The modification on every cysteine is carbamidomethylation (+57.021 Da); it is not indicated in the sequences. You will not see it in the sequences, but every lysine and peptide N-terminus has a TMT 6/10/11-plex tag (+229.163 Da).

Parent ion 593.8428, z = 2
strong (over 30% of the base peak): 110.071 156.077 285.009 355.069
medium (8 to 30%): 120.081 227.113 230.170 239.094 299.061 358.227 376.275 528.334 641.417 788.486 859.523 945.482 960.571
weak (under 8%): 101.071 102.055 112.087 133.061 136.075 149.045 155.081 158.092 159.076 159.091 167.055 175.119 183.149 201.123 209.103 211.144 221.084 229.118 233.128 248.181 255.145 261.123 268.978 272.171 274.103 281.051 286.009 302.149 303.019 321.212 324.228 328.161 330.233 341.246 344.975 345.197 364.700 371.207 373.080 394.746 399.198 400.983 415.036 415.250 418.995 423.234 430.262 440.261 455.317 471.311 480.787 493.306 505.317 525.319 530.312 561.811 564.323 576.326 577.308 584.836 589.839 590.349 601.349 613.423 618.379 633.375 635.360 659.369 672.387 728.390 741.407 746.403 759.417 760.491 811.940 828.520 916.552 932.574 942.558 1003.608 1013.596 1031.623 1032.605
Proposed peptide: QLGLFATAH
Estimated probability: 0.99
Other contenders: none found
Mods: only the fixed ones
Formula: C52[13C]4H88N13[15N]O14
Theoretical neutral mass: 1185.6709 Da
Share of listed intensity explained: 46%
Backbone bonds with an ion: 8 of 8
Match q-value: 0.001
Interpreted peaks: 101.071 (imm Q); 110.071 (imm H); 120.081 (imm F); 156.077 (y1); 209.103 (y2-H2O); 227.113 (y2); 230.170 (intact tag); 328.161 (y3); 330.233 (a1); 358.227 (b1); 399.198 (y4); 471.311 (b2); 528.334 (b3); 584.836 (precursor-H2O^2); 613.423 (a4); 641.417 (b4); 760.491 (a5); 788.486 (b5); 859.523 (b6); 932.574 (a7); 942.558 (b7-H2O); 960.571 (b7); 1013.596 (b8-H2O)

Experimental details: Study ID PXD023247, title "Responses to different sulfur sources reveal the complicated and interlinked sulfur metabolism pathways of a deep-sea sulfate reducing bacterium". Sample origin: Oceanidesulfovibrio marinus. The sample: run type: fraction series; strain: CS1; material: cells. Proteolytic enzyme: trypsin. Spectra were recorded on Q Exactive Plus using HCD fragmentation.